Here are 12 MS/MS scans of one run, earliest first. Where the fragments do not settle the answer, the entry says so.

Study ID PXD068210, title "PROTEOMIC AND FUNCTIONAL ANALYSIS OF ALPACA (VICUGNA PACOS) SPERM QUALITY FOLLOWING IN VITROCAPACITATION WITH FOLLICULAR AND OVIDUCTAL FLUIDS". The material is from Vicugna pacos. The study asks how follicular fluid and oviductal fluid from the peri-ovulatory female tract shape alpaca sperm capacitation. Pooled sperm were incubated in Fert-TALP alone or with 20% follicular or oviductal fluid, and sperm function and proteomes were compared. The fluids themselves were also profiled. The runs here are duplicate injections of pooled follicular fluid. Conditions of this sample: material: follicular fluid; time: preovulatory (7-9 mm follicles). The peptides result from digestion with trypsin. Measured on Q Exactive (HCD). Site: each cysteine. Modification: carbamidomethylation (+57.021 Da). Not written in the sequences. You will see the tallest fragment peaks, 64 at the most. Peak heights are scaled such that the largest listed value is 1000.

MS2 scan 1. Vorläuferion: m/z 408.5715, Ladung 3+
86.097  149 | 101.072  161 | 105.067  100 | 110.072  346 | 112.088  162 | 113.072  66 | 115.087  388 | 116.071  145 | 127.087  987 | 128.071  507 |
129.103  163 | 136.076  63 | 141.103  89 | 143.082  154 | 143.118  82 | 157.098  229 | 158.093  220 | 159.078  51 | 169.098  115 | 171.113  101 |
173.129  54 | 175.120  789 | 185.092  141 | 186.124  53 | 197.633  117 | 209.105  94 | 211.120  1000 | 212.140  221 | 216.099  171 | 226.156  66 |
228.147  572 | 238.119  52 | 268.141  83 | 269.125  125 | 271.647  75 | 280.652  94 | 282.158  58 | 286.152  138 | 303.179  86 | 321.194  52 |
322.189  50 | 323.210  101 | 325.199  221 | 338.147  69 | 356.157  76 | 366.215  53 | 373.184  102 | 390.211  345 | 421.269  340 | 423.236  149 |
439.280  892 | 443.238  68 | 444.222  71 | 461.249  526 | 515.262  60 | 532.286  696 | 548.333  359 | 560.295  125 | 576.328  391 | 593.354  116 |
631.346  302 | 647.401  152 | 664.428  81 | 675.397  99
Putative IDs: no peptide assigned

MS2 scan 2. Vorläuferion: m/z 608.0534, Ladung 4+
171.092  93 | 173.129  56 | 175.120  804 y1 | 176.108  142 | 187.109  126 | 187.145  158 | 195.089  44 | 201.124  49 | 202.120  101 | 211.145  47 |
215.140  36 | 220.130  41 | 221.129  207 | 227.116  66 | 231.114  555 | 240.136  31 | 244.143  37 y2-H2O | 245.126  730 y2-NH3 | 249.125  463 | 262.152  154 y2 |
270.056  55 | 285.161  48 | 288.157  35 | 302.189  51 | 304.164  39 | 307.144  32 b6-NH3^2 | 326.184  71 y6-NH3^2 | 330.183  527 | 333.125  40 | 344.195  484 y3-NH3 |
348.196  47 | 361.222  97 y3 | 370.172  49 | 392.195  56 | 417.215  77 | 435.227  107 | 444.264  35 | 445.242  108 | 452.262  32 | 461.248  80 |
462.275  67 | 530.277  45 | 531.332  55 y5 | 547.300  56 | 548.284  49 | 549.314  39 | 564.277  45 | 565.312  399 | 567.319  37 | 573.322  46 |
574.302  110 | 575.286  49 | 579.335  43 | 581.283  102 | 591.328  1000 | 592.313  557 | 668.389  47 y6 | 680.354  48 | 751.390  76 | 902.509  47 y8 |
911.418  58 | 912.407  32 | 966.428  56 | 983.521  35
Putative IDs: {"KSVDEAESCHLAQAPHHAVVSR with an M+1 precursor": 0.25}

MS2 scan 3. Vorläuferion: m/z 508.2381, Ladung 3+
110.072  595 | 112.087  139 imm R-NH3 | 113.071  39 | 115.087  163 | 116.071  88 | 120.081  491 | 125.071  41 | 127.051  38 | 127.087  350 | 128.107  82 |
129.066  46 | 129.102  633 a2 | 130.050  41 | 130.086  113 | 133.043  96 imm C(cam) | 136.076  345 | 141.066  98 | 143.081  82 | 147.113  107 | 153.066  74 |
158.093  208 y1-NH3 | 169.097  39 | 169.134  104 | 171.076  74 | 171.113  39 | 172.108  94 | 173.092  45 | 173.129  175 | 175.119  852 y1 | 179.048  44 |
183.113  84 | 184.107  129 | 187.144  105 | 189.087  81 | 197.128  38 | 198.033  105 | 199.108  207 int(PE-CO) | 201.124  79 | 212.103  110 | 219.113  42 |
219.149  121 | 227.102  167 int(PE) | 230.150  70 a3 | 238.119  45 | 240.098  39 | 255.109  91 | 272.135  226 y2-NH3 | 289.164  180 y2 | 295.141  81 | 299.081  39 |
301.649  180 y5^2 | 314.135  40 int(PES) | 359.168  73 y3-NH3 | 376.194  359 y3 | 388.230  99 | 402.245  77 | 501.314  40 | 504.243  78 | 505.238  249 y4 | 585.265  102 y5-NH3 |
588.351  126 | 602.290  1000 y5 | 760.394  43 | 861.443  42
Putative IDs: {"VGTKCCTLPESNR with an M+1 precursor": 0.70}

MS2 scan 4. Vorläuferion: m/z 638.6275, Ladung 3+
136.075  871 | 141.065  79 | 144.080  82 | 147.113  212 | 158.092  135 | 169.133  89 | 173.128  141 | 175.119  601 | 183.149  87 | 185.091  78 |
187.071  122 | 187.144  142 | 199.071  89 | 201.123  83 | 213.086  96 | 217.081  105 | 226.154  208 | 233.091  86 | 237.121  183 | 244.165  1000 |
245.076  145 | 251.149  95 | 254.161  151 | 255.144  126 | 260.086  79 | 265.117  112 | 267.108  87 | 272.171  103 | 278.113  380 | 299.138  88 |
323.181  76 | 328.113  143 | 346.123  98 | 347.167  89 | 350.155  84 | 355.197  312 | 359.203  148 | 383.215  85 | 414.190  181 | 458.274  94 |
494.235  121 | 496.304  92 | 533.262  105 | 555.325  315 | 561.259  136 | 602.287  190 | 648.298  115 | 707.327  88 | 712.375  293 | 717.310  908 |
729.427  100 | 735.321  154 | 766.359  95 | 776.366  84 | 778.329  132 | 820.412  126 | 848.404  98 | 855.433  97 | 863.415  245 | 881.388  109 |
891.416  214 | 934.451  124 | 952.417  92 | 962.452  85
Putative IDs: unassigned

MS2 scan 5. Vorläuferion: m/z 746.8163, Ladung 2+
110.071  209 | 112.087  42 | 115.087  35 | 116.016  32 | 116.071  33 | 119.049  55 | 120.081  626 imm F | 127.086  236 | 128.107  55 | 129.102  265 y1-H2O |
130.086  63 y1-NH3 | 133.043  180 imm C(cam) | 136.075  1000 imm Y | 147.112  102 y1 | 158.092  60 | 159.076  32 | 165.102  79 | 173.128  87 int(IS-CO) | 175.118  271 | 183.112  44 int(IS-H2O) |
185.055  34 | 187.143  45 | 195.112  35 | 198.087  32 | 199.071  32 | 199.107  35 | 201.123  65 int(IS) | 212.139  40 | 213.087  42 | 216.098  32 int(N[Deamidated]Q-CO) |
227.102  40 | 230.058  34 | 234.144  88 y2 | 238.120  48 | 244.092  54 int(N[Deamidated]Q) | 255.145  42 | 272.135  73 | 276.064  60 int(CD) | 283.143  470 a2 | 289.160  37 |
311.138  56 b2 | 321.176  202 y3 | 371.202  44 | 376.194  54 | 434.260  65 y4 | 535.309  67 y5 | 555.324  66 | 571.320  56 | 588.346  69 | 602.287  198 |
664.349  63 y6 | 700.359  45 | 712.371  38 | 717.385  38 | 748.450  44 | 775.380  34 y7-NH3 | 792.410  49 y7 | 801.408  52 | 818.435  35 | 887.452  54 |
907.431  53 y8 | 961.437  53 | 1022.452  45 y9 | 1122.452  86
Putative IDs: {"YFCDN[Deamidated]QETISSK": 0.95, "YFCDNQ[Deamidated]ETISSK": 0.05}
Same sequence; the site is what is uncertain.
Modified residues: deamidation on N5
Precursor error: -0.5 ppm
Explained intensity: 59%
Protein: Albumin (ALB, A0A6I9IHM8)
Protein positions: 286-297
Species: Vicugna pacos

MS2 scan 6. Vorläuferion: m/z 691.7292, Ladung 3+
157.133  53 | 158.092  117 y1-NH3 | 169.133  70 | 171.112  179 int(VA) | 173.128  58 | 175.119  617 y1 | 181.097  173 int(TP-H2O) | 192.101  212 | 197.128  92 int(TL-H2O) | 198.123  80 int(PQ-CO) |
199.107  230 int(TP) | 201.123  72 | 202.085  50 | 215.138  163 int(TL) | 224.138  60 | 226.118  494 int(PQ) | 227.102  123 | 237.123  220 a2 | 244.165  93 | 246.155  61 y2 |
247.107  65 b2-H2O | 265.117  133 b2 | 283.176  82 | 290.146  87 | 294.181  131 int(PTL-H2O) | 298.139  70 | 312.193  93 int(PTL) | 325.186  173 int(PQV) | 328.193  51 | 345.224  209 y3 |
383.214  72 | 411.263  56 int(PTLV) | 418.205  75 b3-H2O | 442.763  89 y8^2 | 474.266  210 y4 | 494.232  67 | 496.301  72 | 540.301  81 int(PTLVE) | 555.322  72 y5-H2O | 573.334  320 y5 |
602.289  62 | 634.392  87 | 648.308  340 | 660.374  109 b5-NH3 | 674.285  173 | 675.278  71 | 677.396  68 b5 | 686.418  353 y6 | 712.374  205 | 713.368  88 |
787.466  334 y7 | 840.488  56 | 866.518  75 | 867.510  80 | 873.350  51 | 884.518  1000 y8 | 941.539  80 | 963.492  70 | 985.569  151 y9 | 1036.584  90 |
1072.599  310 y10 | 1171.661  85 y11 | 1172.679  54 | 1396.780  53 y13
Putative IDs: {"YTK[Carbamyl]KLPQVSTPTLVEVAR": 0.80, "YTKK[Carbamyl]LPQVSTPTLVEVAR": 0.05}
Same sequence; the site is what is uncertain.
Protein: Albumin (ALB, A0A6I9IHM8)
Protein positions: 434-451
Species: Vicugna pacos

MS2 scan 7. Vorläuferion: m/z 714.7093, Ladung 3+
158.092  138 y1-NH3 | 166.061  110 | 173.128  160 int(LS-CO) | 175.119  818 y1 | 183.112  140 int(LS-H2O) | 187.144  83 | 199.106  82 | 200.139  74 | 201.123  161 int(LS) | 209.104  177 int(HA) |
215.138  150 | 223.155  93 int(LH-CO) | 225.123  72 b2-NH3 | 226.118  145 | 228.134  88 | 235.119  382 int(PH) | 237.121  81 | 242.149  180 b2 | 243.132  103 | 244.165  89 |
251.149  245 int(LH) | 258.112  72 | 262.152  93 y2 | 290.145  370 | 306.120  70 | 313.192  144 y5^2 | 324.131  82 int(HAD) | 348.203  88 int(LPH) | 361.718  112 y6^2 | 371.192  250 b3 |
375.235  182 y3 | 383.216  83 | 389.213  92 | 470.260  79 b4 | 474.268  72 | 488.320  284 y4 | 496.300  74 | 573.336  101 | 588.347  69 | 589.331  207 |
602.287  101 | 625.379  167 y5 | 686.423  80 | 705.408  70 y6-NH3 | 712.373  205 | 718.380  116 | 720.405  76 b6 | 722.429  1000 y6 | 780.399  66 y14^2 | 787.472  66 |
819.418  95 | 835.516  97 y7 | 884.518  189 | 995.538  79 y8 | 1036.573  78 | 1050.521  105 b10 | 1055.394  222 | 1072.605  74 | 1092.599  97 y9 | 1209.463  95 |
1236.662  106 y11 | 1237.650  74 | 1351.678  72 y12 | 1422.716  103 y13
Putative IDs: {"LQQ[Deamidated]VLHADSGPCLPHLLSR": 0.90, "LQ[Deamidated]QVLHADSGPCLPHLLSR": 0.05}
Same sequence; the site is what is uncertain.
Modified residues: deamidation on Q3
Precursor error: +0.4 ppm
Explained intensity: 62%
Protein: Alpha-2-antiplasmin isoform X1 (SERPINF2, A0A6J0AV35)
Protein positions: 132-150
Species: Vicugna pacos

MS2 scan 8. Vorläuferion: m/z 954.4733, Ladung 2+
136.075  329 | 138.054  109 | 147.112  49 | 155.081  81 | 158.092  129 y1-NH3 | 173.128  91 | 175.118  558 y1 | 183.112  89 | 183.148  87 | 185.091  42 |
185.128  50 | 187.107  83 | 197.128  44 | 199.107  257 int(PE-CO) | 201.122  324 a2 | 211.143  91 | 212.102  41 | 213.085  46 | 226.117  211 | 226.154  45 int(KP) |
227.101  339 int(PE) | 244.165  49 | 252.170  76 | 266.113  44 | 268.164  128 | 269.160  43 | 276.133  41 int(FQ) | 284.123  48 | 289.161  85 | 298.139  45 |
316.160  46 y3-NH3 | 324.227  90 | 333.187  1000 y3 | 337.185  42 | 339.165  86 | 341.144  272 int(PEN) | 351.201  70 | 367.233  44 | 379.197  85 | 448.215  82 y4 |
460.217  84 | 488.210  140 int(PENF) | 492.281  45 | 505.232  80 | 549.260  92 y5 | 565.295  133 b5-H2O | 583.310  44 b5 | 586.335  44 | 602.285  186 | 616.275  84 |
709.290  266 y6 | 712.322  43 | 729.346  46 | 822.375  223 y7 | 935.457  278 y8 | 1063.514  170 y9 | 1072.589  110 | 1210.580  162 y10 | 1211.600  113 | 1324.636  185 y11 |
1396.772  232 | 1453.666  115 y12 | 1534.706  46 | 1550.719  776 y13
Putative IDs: {"DLKPENFQLLCTDGTR with an M+1 precursor": 0.99}
Modified residues: only the fixed ones
Explained intensity: 62%
Protein: Serotransferrin (LOC102544452, A0ABM5CQ71)
Protein positions: 581-596
Species: Vicugna pacos

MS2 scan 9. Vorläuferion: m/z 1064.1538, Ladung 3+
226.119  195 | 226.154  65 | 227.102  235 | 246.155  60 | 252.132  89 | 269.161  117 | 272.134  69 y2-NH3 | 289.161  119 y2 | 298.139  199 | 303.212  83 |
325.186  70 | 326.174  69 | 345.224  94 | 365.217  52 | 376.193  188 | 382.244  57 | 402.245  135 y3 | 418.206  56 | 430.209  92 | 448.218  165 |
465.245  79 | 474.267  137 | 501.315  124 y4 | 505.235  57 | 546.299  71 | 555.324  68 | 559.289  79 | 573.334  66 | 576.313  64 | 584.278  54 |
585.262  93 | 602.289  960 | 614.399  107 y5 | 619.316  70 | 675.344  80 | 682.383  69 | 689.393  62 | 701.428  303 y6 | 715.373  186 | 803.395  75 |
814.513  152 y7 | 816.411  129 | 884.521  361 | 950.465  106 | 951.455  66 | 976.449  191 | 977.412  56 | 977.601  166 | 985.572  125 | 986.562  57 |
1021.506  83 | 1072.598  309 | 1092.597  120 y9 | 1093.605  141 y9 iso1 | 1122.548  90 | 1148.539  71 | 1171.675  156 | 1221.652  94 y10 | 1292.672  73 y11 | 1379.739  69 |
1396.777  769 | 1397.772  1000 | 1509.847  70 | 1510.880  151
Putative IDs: {"VGTKCCTLPESN[Deamidated]RM[Oxidation]SCAEDYLSLVLNR": 0.75, "VGTKCCTLPESNRM[Oxidation]SCAEDYLSLVLNR with an M+1 precursor": 0.15}
A deamidated peptide is hard to tell from a heavier isotope of the unmodified one.
Protein: Albumin (ALB, A0A6I9IHM8)
Protein positions: 456-482
Species: Vicugna pacos

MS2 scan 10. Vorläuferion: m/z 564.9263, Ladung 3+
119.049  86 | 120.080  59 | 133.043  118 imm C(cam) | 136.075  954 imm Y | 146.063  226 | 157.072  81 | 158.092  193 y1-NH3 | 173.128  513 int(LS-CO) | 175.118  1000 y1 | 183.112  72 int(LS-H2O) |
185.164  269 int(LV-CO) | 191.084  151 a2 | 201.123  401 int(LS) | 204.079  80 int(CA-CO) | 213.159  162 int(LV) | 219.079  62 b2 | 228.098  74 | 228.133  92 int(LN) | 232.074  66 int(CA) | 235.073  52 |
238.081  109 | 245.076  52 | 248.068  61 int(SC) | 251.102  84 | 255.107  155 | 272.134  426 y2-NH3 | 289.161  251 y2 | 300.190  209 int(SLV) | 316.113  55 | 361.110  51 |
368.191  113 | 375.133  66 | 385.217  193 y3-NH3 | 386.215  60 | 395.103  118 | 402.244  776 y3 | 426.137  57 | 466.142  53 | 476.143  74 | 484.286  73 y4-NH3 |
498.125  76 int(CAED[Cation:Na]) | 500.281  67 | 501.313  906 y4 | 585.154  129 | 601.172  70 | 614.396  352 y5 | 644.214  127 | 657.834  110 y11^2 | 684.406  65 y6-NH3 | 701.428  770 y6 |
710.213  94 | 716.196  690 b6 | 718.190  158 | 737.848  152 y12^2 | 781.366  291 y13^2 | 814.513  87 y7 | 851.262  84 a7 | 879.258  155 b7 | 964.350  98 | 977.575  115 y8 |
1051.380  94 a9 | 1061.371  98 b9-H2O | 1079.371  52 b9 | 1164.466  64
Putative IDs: {"MSCAEDYLSLVLNR and a sodium ion in place of a proton (+21.982 Da), position not fixed by the fragments": 0.90}
Protein: Albumin (ALB, A0A6I9IHM8)
Protein positions: 469-482
Species: Vicugna pacos

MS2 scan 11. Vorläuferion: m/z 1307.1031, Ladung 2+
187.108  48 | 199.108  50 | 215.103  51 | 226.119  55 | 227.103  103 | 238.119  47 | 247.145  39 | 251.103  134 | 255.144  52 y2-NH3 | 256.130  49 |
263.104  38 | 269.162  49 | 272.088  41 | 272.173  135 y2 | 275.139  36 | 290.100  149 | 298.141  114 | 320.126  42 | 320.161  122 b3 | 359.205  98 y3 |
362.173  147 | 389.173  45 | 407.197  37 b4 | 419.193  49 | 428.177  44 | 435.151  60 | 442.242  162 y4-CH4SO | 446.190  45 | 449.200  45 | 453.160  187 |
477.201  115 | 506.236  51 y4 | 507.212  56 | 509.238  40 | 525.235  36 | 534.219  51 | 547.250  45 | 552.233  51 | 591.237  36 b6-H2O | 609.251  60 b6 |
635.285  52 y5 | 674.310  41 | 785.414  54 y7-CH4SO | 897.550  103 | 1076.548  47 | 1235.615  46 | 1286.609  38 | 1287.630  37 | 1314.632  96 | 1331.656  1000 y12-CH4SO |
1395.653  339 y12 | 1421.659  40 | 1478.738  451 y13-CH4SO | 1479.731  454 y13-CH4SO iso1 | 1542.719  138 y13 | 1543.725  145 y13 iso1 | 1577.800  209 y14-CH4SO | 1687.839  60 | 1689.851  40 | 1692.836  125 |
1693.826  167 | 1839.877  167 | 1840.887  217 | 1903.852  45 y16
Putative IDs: {"GVYSSDVFDVFPGTYQTLEM[Oxidation]SPR with an M+2 precursor": 0.90}
Modified residues: oxidation on M20
Explained intensity: 53%
Protein: Ceruloplasmin (CP, A0A6J0AHM4)
Protein positions: 1006-1028
Species: Vicugna pacos

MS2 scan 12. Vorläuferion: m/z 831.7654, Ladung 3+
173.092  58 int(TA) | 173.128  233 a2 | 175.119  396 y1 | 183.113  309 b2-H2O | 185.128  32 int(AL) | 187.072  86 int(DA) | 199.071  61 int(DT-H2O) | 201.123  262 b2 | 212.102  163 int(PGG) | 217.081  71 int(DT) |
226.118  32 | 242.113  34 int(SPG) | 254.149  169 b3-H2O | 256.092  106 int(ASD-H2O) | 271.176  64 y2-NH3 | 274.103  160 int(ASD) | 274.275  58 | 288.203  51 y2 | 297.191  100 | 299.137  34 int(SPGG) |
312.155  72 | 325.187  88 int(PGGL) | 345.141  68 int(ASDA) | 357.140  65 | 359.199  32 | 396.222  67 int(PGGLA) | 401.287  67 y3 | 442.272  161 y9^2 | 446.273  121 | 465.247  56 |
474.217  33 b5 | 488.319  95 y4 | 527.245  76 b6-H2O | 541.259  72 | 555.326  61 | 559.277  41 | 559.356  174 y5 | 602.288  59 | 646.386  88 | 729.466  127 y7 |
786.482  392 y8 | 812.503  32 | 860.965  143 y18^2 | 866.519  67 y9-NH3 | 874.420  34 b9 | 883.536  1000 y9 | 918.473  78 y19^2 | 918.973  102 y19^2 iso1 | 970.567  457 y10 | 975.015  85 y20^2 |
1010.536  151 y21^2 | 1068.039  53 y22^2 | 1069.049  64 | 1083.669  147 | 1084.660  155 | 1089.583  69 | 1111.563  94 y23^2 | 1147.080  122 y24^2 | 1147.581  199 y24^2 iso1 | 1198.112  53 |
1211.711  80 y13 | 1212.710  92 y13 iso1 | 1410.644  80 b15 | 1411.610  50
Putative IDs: {"VTASDALDTLGSEGALSPGGLASLLR + a sodium ion in place of a proton (+21.982 Da) (site open)": 0.90}
Protein: Complement C4-A (C4A, A0ABM5BYE7)
Protein positions: 980-1005
Species: Vicugna pacos